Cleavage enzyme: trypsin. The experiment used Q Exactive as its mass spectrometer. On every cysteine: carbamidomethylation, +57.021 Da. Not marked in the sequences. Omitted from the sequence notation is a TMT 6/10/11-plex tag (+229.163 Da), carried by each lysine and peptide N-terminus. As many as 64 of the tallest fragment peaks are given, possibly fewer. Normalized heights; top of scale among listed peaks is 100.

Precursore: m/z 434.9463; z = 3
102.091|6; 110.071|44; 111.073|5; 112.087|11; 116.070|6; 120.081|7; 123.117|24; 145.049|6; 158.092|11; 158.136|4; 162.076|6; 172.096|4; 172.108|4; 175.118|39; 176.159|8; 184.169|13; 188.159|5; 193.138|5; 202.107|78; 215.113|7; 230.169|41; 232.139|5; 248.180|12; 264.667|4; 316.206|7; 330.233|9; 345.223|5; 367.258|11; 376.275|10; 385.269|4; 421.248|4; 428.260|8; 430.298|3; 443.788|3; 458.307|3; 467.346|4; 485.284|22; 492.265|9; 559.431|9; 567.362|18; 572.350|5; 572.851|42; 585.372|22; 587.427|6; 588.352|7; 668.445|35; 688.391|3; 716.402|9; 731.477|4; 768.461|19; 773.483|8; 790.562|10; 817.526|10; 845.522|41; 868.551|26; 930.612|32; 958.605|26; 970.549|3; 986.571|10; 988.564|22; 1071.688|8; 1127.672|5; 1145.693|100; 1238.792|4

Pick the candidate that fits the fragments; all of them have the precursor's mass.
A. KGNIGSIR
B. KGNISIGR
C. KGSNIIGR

Option C. Matched b and y ions by option: 3 for A, 7 for B and 11 for C.

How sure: high, 99%
Explained peaks:
ion	m/z
imm(R-NH3)	112.087
y1-NH3	158.092
y1	175.118
y2-NH3	215.113
whole tag	230.169
y2	232.139
y3	345.223
y4	458.307
a1	559.431
y5	572.350
b1	587.427
y7	716.402
b3	731.477
a4	817.526
b4	845.522
a5	930.612
b5	958.605
b6	1071.688